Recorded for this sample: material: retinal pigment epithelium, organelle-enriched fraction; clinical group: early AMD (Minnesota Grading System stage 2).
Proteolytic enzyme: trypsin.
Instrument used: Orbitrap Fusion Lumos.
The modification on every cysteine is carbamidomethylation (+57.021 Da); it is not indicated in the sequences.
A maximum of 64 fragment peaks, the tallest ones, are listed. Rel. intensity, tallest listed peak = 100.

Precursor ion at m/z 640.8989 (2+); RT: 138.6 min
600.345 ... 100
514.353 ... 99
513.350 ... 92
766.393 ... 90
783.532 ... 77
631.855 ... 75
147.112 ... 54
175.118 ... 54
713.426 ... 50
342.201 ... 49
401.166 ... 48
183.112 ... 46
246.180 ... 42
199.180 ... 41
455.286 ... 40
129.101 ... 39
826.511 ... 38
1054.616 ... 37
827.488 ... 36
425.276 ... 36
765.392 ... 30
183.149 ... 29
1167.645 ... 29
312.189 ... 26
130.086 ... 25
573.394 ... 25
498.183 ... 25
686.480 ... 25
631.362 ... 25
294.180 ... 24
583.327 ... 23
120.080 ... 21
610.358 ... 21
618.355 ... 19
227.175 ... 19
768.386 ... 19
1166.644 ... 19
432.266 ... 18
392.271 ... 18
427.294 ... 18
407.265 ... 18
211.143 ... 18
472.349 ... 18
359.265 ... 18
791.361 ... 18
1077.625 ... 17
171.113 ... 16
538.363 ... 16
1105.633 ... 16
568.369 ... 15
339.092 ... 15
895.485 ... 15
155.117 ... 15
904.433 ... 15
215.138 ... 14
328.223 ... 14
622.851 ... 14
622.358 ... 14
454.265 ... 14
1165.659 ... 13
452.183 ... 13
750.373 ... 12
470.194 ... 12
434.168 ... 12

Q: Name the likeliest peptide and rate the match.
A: ILDLLIPLTNR - 0.99

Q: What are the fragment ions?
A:
175.118 y1
199.180 a2
227.175 b2
294.180 internal PLT-H2O
312.189 internal PLT
342.201 b3
425.276 internal IPLT
427.294 a4
455.286 b4
568.369 b5
600.345 y5
713.426 y6
826.511 y7
1054.616 y9

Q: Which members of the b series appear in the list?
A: b2, b3, b4 and b5.

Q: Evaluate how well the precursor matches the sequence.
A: m/z (calc) = 640.9005; error = -2.4 ppm.